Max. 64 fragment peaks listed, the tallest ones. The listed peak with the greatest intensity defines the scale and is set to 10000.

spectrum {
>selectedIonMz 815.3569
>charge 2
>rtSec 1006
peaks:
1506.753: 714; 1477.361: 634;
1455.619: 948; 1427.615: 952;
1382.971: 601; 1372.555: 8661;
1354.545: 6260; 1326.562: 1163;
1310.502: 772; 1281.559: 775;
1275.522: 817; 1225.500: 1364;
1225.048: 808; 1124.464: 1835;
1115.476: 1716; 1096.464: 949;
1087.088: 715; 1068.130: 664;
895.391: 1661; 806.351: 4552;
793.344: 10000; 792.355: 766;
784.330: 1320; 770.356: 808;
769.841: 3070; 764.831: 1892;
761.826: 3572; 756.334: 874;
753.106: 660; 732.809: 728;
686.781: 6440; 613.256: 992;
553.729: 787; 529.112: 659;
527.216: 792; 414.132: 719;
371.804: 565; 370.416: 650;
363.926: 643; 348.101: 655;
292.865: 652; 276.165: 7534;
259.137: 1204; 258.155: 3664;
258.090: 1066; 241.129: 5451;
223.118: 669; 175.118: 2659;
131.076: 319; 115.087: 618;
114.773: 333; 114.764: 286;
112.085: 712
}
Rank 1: TRPC(+57.02)GYGC(+57.02)TATETR (99%)
Molecular formula: C64H104N22O24S2
Calculated mass: 1628.7035 Da
Error: -2.6 ppm
Matched intensity: 63%
Backbone bonds with an ion: 11 of 13
Neutral mass: 1628.699 Da
Residues whose order the peaks leave open: G5-Y6, C8-T9
Labelled peaks:
mz,ion
175.12,y1+
276.17,y2+
895.39,y8+
1115.48,y10+
1275.52,y11+
1372.56,y12+
686.78,y12++
764.83,y13++
258.16,b2+
792.36,b7+
527.22,b9++
1124.46,b10+
1225.50,b11+
613.26,b11++
1354.55,b12+
259.14,y2-NH3+
241.13,b2-NH3+
553.73,b10-H2O++
1096.46,a10+
806.35,precursor-H2O++
258.09,int. PC(+57.02)
112.09,imm R-NH3

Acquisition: Fragmentation used: HCD. No biological sample was used; the peptides were synthesised.